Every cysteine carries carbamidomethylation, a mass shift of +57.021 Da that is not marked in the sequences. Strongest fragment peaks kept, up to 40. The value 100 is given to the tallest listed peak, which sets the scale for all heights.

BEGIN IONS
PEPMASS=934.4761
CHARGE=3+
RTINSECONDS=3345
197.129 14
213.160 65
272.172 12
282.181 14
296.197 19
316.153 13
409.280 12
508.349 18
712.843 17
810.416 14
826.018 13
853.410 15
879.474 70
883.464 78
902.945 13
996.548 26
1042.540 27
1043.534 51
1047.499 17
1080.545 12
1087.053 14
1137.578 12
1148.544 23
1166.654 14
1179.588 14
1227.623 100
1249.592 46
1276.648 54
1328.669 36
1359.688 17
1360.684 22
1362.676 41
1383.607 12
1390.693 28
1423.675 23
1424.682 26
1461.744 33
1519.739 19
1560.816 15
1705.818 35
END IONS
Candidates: {"LVVDTTSPALVWENPHYPAYYLPR": "probable, 90%"}
Formula: C133H193N31O36
Explained intensity: 41%
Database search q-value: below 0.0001
From protein: DUF427 domain-containing protein (FRAAL4754, Q0RGJ2)
Residues: 27-50
Protein's organism: Frankia alni
Precursor neutral mass: 2800.406 Da
Fragment ions: 272.172 (y2) | 879.474 (y7) | 1042.540 (y8) | 1179.588 (y9) | 1276.648 (y10) | 1390.693 (y11) | 1519.739 (y12) | 1705.818 (y13) | 853.410 (y13(2+)) | 902.945 (y14(2+)) | 1043.534 (y17(2+)) | 1087.053 (y18(2+)) | 1137.578 (y19(2+)) | 213.160 (b2) | 282.181 (internal-PAL) | 316.153 (internal-VDT)

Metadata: This sample is of Frankia alni ACN14a origin. Sample conditions: strain: ACN14a. The digestion used trypsin. The spectra were recorded on Q Exactive.